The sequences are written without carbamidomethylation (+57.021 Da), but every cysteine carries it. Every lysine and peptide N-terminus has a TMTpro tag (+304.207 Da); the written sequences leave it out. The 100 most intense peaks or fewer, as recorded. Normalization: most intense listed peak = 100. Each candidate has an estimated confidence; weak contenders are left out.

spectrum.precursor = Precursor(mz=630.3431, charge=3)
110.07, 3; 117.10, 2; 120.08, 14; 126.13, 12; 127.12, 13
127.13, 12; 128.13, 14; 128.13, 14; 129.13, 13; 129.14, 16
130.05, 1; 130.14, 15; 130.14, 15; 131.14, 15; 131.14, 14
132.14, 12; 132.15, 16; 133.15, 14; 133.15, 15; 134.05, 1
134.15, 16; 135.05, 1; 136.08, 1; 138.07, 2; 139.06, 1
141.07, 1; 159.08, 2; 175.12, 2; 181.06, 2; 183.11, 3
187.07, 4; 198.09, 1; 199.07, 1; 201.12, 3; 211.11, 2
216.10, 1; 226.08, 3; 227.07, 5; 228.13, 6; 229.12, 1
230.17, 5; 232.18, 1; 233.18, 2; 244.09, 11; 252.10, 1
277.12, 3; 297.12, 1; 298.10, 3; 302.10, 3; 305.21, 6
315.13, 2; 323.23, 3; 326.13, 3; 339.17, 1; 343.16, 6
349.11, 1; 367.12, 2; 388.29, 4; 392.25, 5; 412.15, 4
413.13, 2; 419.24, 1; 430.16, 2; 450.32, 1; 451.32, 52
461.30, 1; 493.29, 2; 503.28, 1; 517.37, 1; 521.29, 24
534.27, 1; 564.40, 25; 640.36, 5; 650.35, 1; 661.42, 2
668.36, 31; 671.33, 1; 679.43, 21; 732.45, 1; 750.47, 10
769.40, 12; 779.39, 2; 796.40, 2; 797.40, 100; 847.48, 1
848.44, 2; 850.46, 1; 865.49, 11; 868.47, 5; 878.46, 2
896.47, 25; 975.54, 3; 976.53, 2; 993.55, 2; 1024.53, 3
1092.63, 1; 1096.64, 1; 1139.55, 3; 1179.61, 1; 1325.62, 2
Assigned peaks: 451.32 -> y1, 564.40 -> y2, 679.43 -> y3, 750.47 -> y4, 865.49 -> y5, 993.55 -> y6, 1092.63 -> y7, 392.25 -> b1, 521.29 -> b2, 668.36 -> b3, 797.40 -> b4, 896.47 -> b5, 1024.53 -> b6, 1139.55 -> b7, 1325.62 -> b9, 661.42 -> y3-H2O, 732.45 -> y4-H2O, 847.48 -> y5-H2O, 975.54 -> y6-H2O, 976.53 -> y6-NH3, 503.28 -> b2-H2O, 650.35 -> b3-H2O, 779.39 -> b4-H2O, 878.46 -> b5-H2O, 493.29 -> a2, 640.36 -> a3, 769.40 -> a4, 868.47 -> a5, 159.08 -> int DA-CO, 187.07 -> int DA, 201.12 -> int EV-CO, 211.11 -> int EV-H2O, 216.10 -> int QD-CO, 228.13 -> int VQ, 229.12 -> int EV, 244.09 -> int QD, 277.12 -> int EF, 302.10 -> int DAD, 315.13 -> int QDA, 343.16 -> int VQD, 430.16 -> int QDAD, 120.08 -> Imm-F, 305.21 -> cleaved tag, 126.13 -> tag reporter, 127.12 -> tag reporter, 127.13 -> tag reporter, 128.13 -> tag reporter, 128.13 -> tag reporter, 129.13 -> tag reporter, 129.14 -> tag reporter, 130.14 -> tag reporter, 130.14 -> tag reporter, 131.14 -> tag reporter, 131.14 -> tag reporter, 132.14 -> tag reporter, 132.15 -> tag reporter, 133.15 -> tag reporter, 133.15 -> tag reporter, 134.15 -> tag reporter
Potential peptides:
- SEFEVQDADLK | very high
Mods: only the fixed ones
Calculated mass: 1888.0075 Da
Precursor mass error: -0.0 ppm
Explained intensity: 89%
Precursor neutral mass: 1888.007 Da
Order not fixed by the main ion series: none

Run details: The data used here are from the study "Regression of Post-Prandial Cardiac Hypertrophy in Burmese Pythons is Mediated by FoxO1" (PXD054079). The specimen is from Python bivittatus. Sample details: material: heart ventricle tissue; mixed: pooled feeding timepoints (TMT multiplex). Protease: trypsin. Recorded on Q Exactive HF-X. Fragment peaks have been charge-reduced to 1+ wherever their charge could be determined.